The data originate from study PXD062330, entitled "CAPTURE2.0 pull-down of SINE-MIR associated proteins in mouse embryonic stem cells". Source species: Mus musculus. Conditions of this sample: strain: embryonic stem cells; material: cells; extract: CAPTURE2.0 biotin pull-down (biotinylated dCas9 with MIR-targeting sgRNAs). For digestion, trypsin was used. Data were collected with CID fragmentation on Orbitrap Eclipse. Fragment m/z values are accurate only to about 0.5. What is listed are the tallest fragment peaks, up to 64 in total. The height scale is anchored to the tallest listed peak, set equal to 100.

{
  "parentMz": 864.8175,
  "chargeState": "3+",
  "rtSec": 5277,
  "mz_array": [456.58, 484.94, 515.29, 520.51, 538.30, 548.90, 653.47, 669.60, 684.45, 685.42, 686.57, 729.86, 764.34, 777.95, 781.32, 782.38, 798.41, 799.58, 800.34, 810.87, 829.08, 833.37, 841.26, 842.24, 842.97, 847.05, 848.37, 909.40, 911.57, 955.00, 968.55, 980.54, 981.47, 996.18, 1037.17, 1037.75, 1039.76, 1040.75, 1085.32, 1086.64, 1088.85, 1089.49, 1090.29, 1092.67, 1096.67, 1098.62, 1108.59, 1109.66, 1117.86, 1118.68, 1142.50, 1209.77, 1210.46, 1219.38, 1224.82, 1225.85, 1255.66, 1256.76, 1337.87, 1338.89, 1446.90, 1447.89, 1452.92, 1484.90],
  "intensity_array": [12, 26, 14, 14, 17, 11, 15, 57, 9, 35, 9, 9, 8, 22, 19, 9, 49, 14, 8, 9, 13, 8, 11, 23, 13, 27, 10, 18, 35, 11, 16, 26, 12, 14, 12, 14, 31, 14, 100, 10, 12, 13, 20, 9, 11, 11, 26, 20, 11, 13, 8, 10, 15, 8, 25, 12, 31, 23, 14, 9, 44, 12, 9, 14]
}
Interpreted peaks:
| m/z | ion |
|---|---|
| 515.29 | b3 |
| 538.30 | y4 |
| 653.47 | y5 |
| 669.60 | b12++ |
| 685.42 | b5 |
| 686.57 | b5 isotope |
| 781.32 | y6 |
| 782.38 | y6 isotope |
| 798.41 | b6 |
| 799.58 | b6 isotope |
| 842.97 | b15++ |
| 909.40 | y7 |
| 911.57 | b7 |
| 955.00 | y17++ |
| 968.55 | b8 |
| 980.54 | y8 |
| 981.47 | y8 isotope |
| 1039.76 | y19++ |
| 1096.67 | b10 |
| 1108.59 | y9 |
| 1109.66 | y9 isotope |
| 1209.77 | b21++ |
| 1224.82 | b11 |
| 1225.85 | b11 isotope |
| 1255.66 | y10 |
| 1256.76 | y10 isotope |
| 1337.87 | b12 |
| 1338.89 | b12 isotope |
| 1484.90 | b13 |
Interpretation: [TMT6plex]-LGDAVILGAGQLFQAQQDLLHR, 99%
Formula: C113[13C]4H191N32[15N]O33 | Precursor error: -3.1 ppm | Backbone bonds with an ion: 15 of 21 | Source protein: Nuclear pore complex protein Nup160 (Nup160, Q9Z0W3) | Organism: Mus musculus | Neutral mass: 2591.431 Da | Residues whose order the peaks leave open: L1-D3, A4-V5, A9-G10, L19-H21